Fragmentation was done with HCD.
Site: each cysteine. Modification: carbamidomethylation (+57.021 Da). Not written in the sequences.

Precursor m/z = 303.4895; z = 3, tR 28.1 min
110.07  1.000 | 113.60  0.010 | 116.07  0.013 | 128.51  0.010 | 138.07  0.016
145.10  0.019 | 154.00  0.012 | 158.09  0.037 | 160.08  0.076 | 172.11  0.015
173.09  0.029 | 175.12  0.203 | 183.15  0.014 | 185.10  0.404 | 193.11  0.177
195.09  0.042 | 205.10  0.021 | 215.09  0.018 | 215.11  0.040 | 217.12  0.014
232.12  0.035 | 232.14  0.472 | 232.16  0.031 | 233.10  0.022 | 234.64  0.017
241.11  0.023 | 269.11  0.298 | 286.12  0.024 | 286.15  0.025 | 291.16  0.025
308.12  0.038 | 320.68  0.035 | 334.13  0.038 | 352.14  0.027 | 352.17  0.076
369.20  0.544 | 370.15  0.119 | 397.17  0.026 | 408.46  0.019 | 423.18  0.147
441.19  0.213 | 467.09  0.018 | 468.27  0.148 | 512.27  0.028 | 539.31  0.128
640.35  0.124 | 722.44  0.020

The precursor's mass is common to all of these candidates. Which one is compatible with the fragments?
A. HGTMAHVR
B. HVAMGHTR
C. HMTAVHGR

Select C (HMTAVHGR).

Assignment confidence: firm
Labelled peaks: 175.12 is y1, 232.14 is y2, 369.20 is y3, 185.10 is y3²⁺, 468.27 is y4, 234.64 is y4²⁺, 539.31 is y5, 640.35 is y6, 320.68 is y6²⁺, 269.11 is b2, 370.15 is b3, 441.19 is b4, 158.09 is y1-NH3, 215.11 is y2-NH3, 352.17 is y3-NH3, 423.18 is b4-H2O, 241.11 is a2, 145.10 is TA-CO internal, 173.09 is TA internal, 195.09 is HG internal, 205.10 is MT-CO internal, 215.09 is MT-H2O internal, 233.10 is MT internal, 110.07 is imm H